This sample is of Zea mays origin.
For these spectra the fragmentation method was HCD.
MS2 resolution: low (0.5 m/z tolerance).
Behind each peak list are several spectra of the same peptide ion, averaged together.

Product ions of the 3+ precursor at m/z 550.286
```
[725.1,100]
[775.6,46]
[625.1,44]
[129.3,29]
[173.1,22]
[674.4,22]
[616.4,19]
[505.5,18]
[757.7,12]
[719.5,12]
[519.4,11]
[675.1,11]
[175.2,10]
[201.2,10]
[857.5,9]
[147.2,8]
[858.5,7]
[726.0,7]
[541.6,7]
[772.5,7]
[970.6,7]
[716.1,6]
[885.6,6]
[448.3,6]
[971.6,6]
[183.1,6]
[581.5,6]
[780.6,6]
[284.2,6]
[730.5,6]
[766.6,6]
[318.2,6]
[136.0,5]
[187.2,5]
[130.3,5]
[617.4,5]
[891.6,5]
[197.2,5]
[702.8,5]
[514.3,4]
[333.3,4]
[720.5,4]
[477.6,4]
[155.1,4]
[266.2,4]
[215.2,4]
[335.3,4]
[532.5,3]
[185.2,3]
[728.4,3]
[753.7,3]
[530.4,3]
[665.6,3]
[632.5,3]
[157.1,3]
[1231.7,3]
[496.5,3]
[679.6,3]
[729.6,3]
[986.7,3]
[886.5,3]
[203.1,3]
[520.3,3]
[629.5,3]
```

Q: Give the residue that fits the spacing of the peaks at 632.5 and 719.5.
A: The gap comes to 87.0. The residue that fits is serine (S), residue mass 87.0.

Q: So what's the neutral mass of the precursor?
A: Computed: 1647.836 Da. Method: (m/z − 1.00728) × 3.

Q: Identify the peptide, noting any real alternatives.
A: VTTVSNRGDSLAIC[+57.0215]R
Probability correct: 99%

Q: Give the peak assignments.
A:
  725.1 y13^2
  775.6 y14^2
  625.1 y11^2
  173.1 a2
  674.4 y12^2
  719.5 y6
  519.4 y4
  175.2 y1
  201.2 b2
  448.3 y3
  183.1 b2-H2O
  581.5 y10^2
  318.2 y2-NH3
  891.6 y8
  720.5 y6+i
  335.3 y2
  632.5 y5
  1231.7 y11-NH3
  520.3 y4+i

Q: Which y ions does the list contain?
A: y1, y2, y3, y4, y5, y6, y8, y10, y11, y12, y13 and y14.

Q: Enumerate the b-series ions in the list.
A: b2.

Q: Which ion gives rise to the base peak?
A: At m/z 725.1 the ion is y13^2, which denotes the last 13 residues (TVSNRGDSLAICR), charge 2+.

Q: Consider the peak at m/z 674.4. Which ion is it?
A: Peak m/z 674.4 -> y12^2: the last 12 residues (VSNRGDSLAICR), charge 2+.